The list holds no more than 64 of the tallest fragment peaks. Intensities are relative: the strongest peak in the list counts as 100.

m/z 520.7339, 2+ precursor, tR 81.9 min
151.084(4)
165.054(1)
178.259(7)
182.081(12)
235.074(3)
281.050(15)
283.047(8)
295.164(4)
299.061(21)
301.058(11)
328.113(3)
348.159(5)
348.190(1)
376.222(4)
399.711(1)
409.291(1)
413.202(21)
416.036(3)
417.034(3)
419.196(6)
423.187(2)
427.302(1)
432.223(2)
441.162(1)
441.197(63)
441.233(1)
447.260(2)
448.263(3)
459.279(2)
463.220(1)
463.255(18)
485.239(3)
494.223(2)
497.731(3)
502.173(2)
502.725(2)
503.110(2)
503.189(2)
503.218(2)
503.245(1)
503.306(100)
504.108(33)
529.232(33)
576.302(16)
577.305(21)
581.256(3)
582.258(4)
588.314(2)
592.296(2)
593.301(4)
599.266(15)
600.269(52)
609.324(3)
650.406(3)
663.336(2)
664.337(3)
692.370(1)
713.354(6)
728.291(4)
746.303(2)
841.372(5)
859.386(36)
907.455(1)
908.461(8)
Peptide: [-17.0265]-QSEIASM[+15.9949]LY
ID confidence: 99%
Chemical formula: C45H69N9O17S | Mass error: +0.0 ppm | Intensity explained: 46% | Backbone bonds with an ion: 6 of 8 | From protein: KN motif and ankyrin repeat domain-containing protein 2 (KANK2, Q63ZY3) | Species: Homo sapiens
Assigned peaks: 182.081: y1, 235.074: int(SM[+15.9949]), 295.164: y2, 328.113: b3, 348.159: int(SM[+15.9949]L), 413.202: a4, 419.196: int(IASM[+15.9949]), 423.187: b4-H2O, 441.197: b4, 494.223: b5-H2O, 529.232: y4, 581.256: b6-H2O, 582.258: y5-H2O, 599.266: b6, 600.269: y5, 713.354: y6, 728.291: b7-H2O, 746.303: b7, 841.372: b8-H2O, 859.386: b8
Likely co-fragmented peptide: YLAVESPFL, charge 2, m/z 519.78; its peaks: 348.190: b3, 376.222: y3, 447.260: b4, 463.255: y4, 576.302: b5, 592.296: y5, 663.336: b6, 907.455: b8

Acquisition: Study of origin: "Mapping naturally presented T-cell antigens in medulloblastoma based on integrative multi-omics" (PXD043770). The analysed material came from Homo sapiens. Conditions of this sample: material: brain tumor tissue; clinical group: medulloblastoma; extract: HLA class I immunoprecipitation (W6/32). The samples were not digested with a protease. Fragment spectra were generated by CID and measured on Orbitrap Fusion Lumos.